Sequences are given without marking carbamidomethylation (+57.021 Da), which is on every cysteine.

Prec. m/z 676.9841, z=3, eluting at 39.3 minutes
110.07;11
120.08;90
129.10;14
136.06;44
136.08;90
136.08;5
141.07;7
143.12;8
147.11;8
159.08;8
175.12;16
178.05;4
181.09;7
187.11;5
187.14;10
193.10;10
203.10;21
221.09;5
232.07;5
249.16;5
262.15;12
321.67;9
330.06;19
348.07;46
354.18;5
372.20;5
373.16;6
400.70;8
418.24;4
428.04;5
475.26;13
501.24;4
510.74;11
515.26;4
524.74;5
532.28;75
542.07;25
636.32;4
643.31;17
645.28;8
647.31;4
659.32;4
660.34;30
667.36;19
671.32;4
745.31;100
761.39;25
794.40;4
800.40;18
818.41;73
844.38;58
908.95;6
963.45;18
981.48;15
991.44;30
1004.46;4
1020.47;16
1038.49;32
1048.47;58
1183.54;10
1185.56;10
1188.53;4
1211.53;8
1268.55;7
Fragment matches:
* 120.08 = immonium F
* 136.08 = immonium Y
* 141.07 = int AS-H2O
* 159.08 = int AS
* 175.12 = y1+
* 187.11 = int VS
* 193.10 = int GY-CO
* 221.09 = int GY
* 262.15 = y2+
* 321.67 = y7-H2O++
* 372.20 = b4+
* 373.16 = b7++
* 400.70 = y9-H2O++
* 418.24 = y4+
* 475.26 = y5+
* 501.24 = b5+
* 510.74 = y11-H2O++
* 515.26 = y6-NH3+
* 524.74 = b10++
* 532.28 = y6+
* 643.31 = y7-NH3+
* 660.34 = y7+
* 745.31 = b7+
* 761.39 = y8+
* 800.40 = y9-H2O+
* 818.41 = y9+
* 844.38 = b8+
* 963.45 = y10-H2O+
* 981.48 = y10+
* 991.44 = b9+
* 1020.47 = y11-H2O+
* 1038.49 = y11+
* 1048.47 = b10+
* 1183.54 = a11+
* 1185.56 = y12+
* 1211.53 = b11+
* 1268.55 = b12+
Ranking:
- GRASEEDVFGYGTQGGGVSR: 99%
Monoisotopic mass: 2027.9297 Da | Error: +0.4 ppm | Intensity explained: 75% | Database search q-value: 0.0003 | Protein match: Seed biotin-containing protein SBP65 (HID58_016451, A0ABQ8DMY3) | Protein's organism: Brassica napus | Observed mass: 2027.930 Da | Residues the ladder does not order: G1-S4, E6-D7, G17-V18

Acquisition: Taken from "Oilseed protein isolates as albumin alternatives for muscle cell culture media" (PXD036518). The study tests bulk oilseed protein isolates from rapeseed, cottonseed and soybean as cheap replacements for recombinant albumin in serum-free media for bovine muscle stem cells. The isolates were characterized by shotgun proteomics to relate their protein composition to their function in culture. The sample: organism: Brassica napus; material: rapeseed protein isolate; extract: alkaline extraction, acid precipitation, soluble at pH 7.2, ultrafiltration 3 kDa. The peptides come from proteins digested with trypsin. MS/MS on Orbitrap Exploris 480, fragmentation by HCD.